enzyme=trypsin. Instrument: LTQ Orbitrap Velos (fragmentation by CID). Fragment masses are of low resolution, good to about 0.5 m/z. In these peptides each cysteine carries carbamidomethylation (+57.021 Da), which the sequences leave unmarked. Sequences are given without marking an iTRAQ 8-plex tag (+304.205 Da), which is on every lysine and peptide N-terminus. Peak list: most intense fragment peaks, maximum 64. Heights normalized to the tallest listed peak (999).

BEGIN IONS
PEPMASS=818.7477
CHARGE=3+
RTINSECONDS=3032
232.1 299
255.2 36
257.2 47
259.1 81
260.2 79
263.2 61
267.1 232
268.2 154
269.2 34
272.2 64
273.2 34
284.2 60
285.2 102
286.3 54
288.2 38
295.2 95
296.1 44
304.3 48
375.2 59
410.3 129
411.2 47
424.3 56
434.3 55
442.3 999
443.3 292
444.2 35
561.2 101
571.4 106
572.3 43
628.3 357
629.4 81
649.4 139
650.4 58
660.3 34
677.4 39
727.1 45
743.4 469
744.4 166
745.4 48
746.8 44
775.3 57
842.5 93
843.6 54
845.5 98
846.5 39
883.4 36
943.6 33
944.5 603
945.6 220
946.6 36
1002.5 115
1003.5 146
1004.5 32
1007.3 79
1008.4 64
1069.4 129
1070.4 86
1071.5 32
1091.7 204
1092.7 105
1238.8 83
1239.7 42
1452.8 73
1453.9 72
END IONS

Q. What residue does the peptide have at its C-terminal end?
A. That is arginine (R).

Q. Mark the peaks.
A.
| m/z | ion |
|---|---|
| 232.1 | y2 |
| 424.3 | y4-H2O |
| 434.3 | b1 |
| 442.3 | y4 |
| 443.3 | y4 isotope |
| 571.4 | y5 |
| 572.3 | y5 isotope |
| 628.3 | y6 |
| 629.4 | y6 isotope |
| 649.4 | b3 |
| 650.4 | b3 isotope |
| 677.4 | b9++ |
| 727.1 | b10++ |
| 743.4 | y7 |
| 744.4 | y7 isotope |
| 746.8 | y13-H2O++ |
| 842.5 | y8 |
| 843.6 | y8 isotope |
| 845.5 | b5 |
| 846.5 | b5 isotope |
| 944.5 | b6 |
| 945.6 | b6 isotope |
| 1002.5 | y9 |
| 1091.7 | b7 |
| 1092.7 | b7 isotope |
| 1238.8 | b8 |
| 1239.7 | b8 isotope |
| 1452.8 | b10 |
| 1453.9 | b10 isotope |

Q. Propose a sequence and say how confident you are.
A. ETNPVVFFDVCVDGEPLGR (firm, 99%)

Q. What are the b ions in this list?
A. b1, b3, b5, b6, b7, b8, b9 and b10.